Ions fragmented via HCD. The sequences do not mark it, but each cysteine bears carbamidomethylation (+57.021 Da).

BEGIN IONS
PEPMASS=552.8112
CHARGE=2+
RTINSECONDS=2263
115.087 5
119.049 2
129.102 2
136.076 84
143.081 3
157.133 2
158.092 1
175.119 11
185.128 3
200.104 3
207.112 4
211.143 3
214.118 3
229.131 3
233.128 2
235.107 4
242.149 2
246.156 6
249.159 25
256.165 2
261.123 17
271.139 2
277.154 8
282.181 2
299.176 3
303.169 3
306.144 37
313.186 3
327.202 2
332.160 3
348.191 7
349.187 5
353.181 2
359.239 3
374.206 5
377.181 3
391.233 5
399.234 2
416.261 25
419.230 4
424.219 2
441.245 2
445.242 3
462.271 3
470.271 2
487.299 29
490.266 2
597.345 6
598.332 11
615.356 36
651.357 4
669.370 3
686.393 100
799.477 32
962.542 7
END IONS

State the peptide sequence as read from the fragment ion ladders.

For the precursor at m/z 552.8112 in charge state 2+, the neutral mass is 1103.608 Da.

In the y series, reading runs from the C-terminus and begins at water plus a proton (19.018):
y1 175.119: +156.101 = R
y2 246.156: +71.037 = A
y3 359.239: +113.083 = L/I
y4 416.261: +57.022 = G
y5 487.299: +71.038 = A
y6 615.356: +128.057 = Q
y7 686.393: +71.037 = A
y8 799.477: +113.084 = L/I
y9 962.542: +163.065 = Y
Remaining mass between the last y ion and MH+: 142.07 = a gap consistent with A + A

Beginning at a proton (1.007), read the b ions from the N-terminus:
b2 143.081: +142.074 = a gap consistent with A + A
b3 306.144: +163.063 = Y
b4 419.230: +113.086 = L/I
b5 490.266: +71.036 = A

These steps get as far as [142.074]YLAQAGLAR, leaving the gaps open. L is written for L/I.

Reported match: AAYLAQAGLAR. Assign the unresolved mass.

142.074 Da is AA, whose residues add up to 142.074.
Its calculated mass is 1103.609 Da, and the precursor gives 1103.608.

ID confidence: confident, 99%
Peak labels:
ion	m/z
y1	175.119
y2	246.156
y3	359.239
y4	416.261
y5	487.299
y6	615.356
y7	686.393
y8	799.477
y9	962.542
b2	143.081
b3	306.144
b4	419.230
b5	490.266
y1-NH3	158.092
y2-NH3	229.131
y4-NH3	399.234
y5-NH3	470.271
y6-NH3	598.332
y7-NH3	669.370
a2	115.087
a4	391.233
a5	462.271
int(LA-CO)	157.133
int(LA)	185.128
int(AQ)	200.104
int(AY-CO)	207.112
int(AY)	235.107
int(AGL)	242.149
int(YL-CO)	249.159
int(AQA)	271.139
int(YL)	277.154
int(LAQ)	313.186
int(AYL)	348.191
imm(Y)	136.076